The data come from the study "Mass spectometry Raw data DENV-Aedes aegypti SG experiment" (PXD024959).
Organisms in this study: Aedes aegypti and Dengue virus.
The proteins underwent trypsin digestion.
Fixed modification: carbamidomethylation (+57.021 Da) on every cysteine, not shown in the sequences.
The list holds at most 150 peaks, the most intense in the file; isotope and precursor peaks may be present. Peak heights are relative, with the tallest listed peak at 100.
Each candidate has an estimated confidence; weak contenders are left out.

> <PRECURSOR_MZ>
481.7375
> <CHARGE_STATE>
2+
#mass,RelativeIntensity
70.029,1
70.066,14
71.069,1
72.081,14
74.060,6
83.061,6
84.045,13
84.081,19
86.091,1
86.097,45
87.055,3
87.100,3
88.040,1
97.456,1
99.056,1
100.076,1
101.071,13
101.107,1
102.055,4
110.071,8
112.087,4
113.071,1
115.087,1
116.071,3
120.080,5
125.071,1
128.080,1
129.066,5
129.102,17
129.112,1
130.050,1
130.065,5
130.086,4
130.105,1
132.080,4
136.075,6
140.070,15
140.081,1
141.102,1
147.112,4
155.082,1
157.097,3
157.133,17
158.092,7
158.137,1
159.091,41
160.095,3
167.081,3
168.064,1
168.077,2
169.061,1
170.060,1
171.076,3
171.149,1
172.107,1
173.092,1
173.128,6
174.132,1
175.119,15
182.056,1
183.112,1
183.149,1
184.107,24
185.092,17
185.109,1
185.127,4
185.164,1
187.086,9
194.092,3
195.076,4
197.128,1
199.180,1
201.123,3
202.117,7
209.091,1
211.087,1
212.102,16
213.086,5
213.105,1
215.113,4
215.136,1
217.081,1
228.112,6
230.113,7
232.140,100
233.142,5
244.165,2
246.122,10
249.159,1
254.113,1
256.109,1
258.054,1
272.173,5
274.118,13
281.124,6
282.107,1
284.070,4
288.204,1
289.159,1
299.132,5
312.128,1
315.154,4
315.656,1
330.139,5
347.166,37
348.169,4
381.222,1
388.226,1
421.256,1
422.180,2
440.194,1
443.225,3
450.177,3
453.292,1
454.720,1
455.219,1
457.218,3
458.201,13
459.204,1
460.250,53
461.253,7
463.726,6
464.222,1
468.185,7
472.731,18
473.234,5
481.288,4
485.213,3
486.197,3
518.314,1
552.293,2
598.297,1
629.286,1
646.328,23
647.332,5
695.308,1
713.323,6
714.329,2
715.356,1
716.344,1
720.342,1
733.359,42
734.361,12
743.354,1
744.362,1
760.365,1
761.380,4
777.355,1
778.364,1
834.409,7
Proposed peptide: QTSWLDGR (99%)
Modified residues: none; Monoisotopic mass: 961.4617 Da; Matched intensity: 61%; Backbone bonds with an ion: 7 of 7; Organism: Aedes aegypti; Neutral mass: 961.460 Da; Residues whose order the peaks leave open: none
Peak annotations:
- y1, 175.119
- y2, 232.140
- y3, 347.166
- y4, 460.250
- y5, 646.328
- y6, 733.359
- y7, 834.409
- b2, 230.113
- y1-NH3, 158.092
- y2-NH3, 215.113
- y3-NH3, 330.139
- y4-NH3, 443.225
- y5-NH3^2+, 315.154
- y6-H2O, 715.356
- b2-H2O, 212.102
- b2-NH3, 213.086
- b3-H2O, 299.132
- b4-H2O, 485.213
- b4-NH3, 486.197
- b5-H2O, 598.297
- b6-H2O, 713.323
- a1, 101.071
- a2, 202.117
- p-H2O^2+, 472.731
- int. SW-CO, 246.122
- int. SW-H2O, 256.109
- int. SW, 274.118
- imm T, 74.060
- imm Q-NH3, 84.045
- imm L/I, 86.097
- imm D, 88.040
- imm R-NH3, 112.087
- imm R, 129.112
- imm W, 159.091
- imm L/I iso1, 87.100
- imm W iso1, 160.095
- b2-H2O iso1, 213.105
- y2 iso1, 233.142
- y5-NH3^2+ iso1, 315.656
- y3 iso1, 348.169
- y4 iso1, 461.253
- p-H2O^2+ iso1, 473.234
- y5 iso1, 647.332
- b6-H2O iso1, 714.329
- y6 iso1, 734.361